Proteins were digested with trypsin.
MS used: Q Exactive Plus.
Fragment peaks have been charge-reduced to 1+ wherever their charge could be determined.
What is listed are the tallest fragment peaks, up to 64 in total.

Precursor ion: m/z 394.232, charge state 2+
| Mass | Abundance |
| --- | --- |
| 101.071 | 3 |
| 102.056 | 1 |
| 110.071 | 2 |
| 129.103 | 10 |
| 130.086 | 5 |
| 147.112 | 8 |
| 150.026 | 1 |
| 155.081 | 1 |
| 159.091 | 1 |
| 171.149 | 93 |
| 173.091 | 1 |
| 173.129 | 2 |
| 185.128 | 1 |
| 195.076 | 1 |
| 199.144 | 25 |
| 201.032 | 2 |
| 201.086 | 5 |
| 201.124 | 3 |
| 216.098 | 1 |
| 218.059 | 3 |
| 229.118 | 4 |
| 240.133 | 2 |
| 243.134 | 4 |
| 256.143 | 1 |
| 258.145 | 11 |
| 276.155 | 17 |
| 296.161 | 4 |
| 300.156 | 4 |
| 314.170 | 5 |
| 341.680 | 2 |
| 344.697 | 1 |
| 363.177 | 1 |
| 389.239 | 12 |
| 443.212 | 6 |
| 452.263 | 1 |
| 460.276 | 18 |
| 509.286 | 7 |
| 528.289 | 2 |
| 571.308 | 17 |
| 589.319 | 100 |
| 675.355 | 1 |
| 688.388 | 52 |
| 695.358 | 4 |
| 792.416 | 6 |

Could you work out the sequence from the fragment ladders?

The uncharged mass of the precursor at m/z 394.232 (2+) is 786.449 Da.

From a start of water plus a proton (19.018), the y ions read from the C-terminal end:
y1 147.112: +128.094 = K
y2 276.155: +129.043 = E
y3 389.239: +113.084 = L/I
y4 460.276: +71.037 = A
y5 589.319: +129.043 = E
y6 688.388: +99.069 = V
MH+ - last y ion: 99.07 = V

The peptide assignment is VVEALEK, for which the calculated mass is 786.449 Da. The mass differences alone cannot distinguish L from I.

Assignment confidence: 99%
Ions assigned:
y1: 147.11
y2: 276.16
y3: 389.24
y4: 460.28
y5: 589.32
y6: 688.39
y6(2+): 344.70
b2: 199.14
y1-18: 129.10
y1-17: 130.09
y2-18: 258.15
y5-18: 571.31
a2: 171.15
internal-EA-28: 173.09
internal-AL: 185.13
internal-EA: 201.09
internal-VE-28: 201.12
internal-VE: 229.12
internal-LE: 243.13
internal-EAL-18: 296.16
internal-VEA: 300.16
internal-EAL: 314.17
internal-EALE: 443.21
imm. E: 102.06